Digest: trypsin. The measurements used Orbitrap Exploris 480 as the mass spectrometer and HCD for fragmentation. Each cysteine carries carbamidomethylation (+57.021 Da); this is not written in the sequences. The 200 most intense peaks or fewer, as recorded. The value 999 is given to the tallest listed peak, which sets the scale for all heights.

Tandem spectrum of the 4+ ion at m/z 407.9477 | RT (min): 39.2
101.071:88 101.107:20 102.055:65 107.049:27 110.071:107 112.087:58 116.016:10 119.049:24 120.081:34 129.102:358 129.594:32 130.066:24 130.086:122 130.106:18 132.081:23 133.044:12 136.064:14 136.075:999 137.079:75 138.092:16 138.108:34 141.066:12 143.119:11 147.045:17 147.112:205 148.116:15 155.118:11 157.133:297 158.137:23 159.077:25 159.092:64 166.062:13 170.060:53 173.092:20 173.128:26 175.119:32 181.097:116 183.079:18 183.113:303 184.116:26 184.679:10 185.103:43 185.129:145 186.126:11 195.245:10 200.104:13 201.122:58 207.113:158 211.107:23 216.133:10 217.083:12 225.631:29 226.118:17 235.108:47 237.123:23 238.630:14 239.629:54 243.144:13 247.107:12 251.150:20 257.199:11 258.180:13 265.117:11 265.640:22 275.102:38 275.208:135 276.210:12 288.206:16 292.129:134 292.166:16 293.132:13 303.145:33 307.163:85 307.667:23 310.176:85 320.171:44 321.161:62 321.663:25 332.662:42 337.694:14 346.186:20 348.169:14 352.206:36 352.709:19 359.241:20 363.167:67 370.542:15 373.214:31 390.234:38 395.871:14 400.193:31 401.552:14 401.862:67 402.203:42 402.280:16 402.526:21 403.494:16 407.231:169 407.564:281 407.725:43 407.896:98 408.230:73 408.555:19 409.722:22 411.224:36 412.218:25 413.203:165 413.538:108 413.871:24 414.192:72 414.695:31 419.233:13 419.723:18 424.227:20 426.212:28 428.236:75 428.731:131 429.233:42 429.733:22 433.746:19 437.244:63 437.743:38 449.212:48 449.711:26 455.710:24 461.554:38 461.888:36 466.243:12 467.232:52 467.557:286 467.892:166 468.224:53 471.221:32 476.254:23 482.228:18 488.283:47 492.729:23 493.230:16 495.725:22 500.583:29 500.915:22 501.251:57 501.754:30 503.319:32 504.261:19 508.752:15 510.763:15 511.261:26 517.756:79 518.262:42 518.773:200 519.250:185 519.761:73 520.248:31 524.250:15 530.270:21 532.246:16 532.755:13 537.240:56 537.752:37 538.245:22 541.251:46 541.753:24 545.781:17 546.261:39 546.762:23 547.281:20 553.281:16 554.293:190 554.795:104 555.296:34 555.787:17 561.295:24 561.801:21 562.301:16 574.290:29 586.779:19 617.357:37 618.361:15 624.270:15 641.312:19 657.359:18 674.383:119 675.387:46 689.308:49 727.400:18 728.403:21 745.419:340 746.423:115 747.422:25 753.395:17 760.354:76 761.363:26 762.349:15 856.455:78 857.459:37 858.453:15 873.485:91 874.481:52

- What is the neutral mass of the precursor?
  1627.762 Da. Working: subtract the proton mass 1.00728 from the m/z, then multiply by 4.

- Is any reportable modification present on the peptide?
  No modification to report.

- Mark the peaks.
  101.107 imm(K), 102.055 a1+, 110.071 imm(H), 112.087 imm(R-NH3), 129.102 y1-H2O+, 130.086 y1-NH3+, 136.075 imm(Y), 137.079 imm(Y) iso1, 147.112 y1+, 148.116 y1+ iso1, 201.122 a2+, 211.107 b2-H2O+, 265.640 b4-H2O++, 292.166 y2-H2O+, 310.176 y2+, 411.224 y3+, 413.203 y10+++, 413.538 y10+++ iso1, 413.871 y10+++ iso2, 426.212 b7-H2O++, 449.212 y7++, 449.711 y7++ iso1, 467.557 y11+++, 467.892 y11+++ iso1, 468.224 y11+++ iso2, 492.729 y8++, 493.230 y8++ iso1, 500.583 y12+++, 500.915 y12+++ iso1, 519.250 b9-H2O++, 530.270 b4-H2O+, 532.246 y9-H2O++, 541.251 y9++, 541.753 y9++ iso1, 574.290 y4+, 689.308 y5+, 760.354 y6+, 761.363 y6+ iso1

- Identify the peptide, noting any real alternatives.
  EVYRPSHADYTYK
Estimated probability: 99%
Alternatives: none

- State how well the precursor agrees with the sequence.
  Theoretical m/z = 407.9480, thus error = -0.8 ppm.